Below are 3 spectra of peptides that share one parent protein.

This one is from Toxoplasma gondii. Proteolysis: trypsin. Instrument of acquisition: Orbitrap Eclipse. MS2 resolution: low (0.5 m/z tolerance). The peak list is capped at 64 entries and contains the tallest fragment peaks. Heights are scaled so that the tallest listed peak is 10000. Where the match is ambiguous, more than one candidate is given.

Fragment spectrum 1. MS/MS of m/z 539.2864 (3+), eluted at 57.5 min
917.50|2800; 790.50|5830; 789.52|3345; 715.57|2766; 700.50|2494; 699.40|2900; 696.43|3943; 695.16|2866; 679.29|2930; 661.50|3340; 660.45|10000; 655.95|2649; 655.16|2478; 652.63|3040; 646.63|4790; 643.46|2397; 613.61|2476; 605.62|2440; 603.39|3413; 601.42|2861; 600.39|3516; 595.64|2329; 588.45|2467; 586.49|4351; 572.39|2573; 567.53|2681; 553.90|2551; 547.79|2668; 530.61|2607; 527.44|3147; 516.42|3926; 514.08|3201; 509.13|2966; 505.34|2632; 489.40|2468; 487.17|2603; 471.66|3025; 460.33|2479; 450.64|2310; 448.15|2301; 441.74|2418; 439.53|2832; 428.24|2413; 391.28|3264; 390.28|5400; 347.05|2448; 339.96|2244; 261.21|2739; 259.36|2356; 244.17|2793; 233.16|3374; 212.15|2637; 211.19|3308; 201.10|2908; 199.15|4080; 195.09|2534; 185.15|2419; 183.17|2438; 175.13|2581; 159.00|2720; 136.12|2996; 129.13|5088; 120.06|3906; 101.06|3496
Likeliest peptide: IFEPIVQEGGGVSQR
P(correct): 99%
Alternatives: nothing close
Labelled peaks: 120.06 imm. F; 175.13 y1; 233.16 a2; 261.21 b2; 390.28 y3 or b3; 487.17 b4; 489.40 y4; 509.13 y10 2+; 572.39 a5; 600.39 b5; 603.39 y6; 660.45 y7; 661.50 y7 M+1; 699.40 b6; 789.52 y8; 917.50 y9

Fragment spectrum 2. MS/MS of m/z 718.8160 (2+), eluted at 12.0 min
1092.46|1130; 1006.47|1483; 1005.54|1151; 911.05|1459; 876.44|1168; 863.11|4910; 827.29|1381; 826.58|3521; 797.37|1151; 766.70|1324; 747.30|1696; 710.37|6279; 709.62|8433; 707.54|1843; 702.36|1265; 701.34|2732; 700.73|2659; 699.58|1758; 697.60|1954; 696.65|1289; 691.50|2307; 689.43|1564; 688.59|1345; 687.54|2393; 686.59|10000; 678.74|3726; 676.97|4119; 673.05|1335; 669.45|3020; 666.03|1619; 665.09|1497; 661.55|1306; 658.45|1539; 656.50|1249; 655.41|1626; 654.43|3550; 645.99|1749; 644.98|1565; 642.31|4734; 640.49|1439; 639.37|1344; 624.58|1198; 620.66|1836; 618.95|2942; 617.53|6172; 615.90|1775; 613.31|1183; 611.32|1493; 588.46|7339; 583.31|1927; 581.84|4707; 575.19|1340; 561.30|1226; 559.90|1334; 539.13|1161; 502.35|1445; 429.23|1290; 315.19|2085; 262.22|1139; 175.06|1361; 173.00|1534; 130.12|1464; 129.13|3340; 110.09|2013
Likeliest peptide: GSVTSEEGEQGGGSR
P(correct): 99%
Alternatives: nothing close
Labelled peaks: 175.06 y1; 262.22 y2; 561.30 y6 or b6; 709.62 parent-H2O 2+; 747.30 y8 or b8; 876.44 y9 or b9; 1005.54 y10; 1092.46 y11

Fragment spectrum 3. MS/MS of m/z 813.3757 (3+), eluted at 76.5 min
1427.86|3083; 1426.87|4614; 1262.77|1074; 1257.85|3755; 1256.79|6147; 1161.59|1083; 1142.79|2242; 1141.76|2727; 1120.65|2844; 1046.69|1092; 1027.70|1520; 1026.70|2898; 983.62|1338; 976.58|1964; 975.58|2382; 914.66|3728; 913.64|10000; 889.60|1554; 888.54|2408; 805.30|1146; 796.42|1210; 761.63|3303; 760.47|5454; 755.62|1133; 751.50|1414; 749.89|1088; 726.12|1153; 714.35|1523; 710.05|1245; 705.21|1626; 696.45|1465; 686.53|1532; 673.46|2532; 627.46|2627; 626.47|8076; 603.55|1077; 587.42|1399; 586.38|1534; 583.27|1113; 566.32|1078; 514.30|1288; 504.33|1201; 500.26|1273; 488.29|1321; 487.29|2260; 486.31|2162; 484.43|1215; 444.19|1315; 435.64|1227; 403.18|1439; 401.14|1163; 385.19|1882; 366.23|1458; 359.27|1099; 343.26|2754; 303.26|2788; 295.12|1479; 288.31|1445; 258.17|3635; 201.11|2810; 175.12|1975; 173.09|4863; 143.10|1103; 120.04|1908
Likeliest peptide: DGTEFYSQTTFDASQSSVQALR
P(correct): 99%
Alternatives: nothing close
Labelled peaks: 120.04 imm. F; 173.09 b2; 175.12 y1; 288.31 y2; 359.27 y3; 385.19 b4-H2O; 403.18 b4; 487.29 y4; 586.38 y5; 673.46 y6; 760.47 y7; 761.63 y7 M+1; 888.54 y8; 889.60 y8 M+1; 975.58 y9; 1046.69 y10; 1161.59 y11

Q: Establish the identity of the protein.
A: Non-specific serine/threonine protein kinase (TGME49_313900, S8GBZ5).